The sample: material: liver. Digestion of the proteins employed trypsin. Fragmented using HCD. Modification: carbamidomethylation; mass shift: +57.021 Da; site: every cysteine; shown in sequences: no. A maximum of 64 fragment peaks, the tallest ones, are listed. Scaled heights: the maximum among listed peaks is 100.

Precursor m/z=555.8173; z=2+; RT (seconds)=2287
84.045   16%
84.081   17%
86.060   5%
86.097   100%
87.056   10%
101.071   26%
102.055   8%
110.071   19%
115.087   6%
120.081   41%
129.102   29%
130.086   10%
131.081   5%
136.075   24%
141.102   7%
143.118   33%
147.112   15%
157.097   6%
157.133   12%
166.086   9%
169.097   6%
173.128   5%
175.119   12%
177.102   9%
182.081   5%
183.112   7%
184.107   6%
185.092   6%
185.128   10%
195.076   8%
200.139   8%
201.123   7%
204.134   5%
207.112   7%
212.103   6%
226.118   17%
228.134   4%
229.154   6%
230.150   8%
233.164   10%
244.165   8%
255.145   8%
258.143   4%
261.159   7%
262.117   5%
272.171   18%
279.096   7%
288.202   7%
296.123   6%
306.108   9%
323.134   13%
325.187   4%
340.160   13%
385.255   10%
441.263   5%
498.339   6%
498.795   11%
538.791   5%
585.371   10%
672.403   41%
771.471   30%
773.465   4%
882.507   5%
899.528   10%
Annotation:
- 175.119: y1 +R
- 272.171: y2 +P
- 385.255: y3 +L
- 498.339: y4 +L
- 585.371: y5 +S
- 672.403: y6 +S
- 771.471: y7 +V
- 899.528: y8 +Q
- 498.795: y9(2+) +P
- 212.103: b2 +NP
- 340.160: b3 +Q
- 255.145: y2-NH3
- 882.507: y8-NH3
- 441.263: y8-H2O(2+)
- 195.076: b2-NH3
- 323.134: b3-NH3
- 87.056: a1
- 184.107: a2
- 173.128: internal SL-CO
- 183.112: internal SL-H2O
- 200.139: internal QV-CO
- 201.123: internal SL
- 226.118: internal PQ
- 228.134: internal QV
- 325.187: internal PQV
- 84.045: immonium Q-NH3
- 86.097: immonium L/I
- 101.071: immonium Q
Interpretation: NPQVSSLLPR
Posterior probability: 0.99
Modifications: none; Elemental formula: C48H83N15O15; Calculated mass: 1109.6193 Da; Intensity explained: 52%; Bonds covered: 9 of 9; Order not shown by the fragments: none